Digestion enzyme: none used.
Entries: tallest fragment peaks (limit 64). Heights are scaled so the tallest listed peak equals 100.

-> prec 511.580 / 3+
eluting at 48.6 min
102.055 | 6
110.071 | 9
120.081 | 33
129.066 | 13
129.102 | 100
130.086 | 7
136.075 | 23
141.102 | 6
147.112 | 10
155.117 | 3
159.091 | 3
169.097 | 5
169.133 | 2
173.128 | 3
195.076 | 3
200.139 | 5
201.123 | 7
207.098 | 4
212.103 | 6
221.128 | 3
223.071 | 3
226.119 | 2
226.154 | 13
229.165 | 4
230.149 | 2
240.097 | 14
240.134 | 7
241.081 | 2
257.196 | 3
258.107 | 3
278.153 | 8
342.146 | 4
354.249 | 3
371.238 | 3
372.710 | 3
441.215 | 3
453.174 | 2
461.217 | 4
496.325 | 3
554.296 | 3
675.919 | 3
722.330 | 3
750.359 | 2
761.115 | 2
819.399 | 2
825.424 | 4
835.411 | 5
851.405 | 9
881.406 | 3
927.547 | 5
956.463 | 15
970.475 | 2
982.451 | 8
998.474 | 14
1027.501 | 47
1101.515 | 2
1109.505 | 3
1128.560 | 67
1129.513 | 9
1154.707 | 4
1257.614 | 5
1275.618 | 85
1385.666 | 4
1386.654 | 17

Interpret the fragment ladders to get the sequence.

Charge 3+ and m/z 511.580 put the neutral mass of the precursor at 1531.718 Da.

y ions in order from the C-terminus, measured from water plus a proton (19.018):
y1 147.112: +128.094 = K
y2 278.153: +131.041 = M
y3 441.215: +163.062 = Y
y4 554.296: +113.081 = L/I
y6 825.424: +271.128 = a gap consistent with D + R
y7 956.463: +131.039 = M
y8 1027.501: +71.038 = A
y9 1128.560: +101.059 = T
y10 1275.618: +147.058 = F
Beyond the last y ion, up to the whole peptide (MH+): 257.11 = a gap consistent with A + W, or E + Q

These singly charged ions give only part of the sequence: <257.11>FTAM<271.128>LYMK. Read L as L or I.

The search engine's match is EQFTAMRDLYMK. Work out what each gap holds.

Gap 257.11 -> EQ (257.101)
Gap 271.128 -> RD (271.128)
Its calculated mass is 1531.716 Da, and the precursor gives 1531.718.

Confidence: 99%
Peak assignments:
- 129.10: y1-H2O
- 1275.62: y10
- 1128.56: y9
- 1027.50: y8
- 120.08: immonium F
- 136.08: immonium Y
- 1386.65: y11-NH3
- 956.46: y7
- 240.10: b2-H2O
- 147.11: y1
- 278.15: y2
- 130.09: y1-NH3
- 102.06: a1
- 1257.61: y10-H2O
- 1385.67: y11-H2O
- 825.42: y6
- 554.30: y4
- 258.11: b2
- 441.22: y3
- 241.08: b2-NH3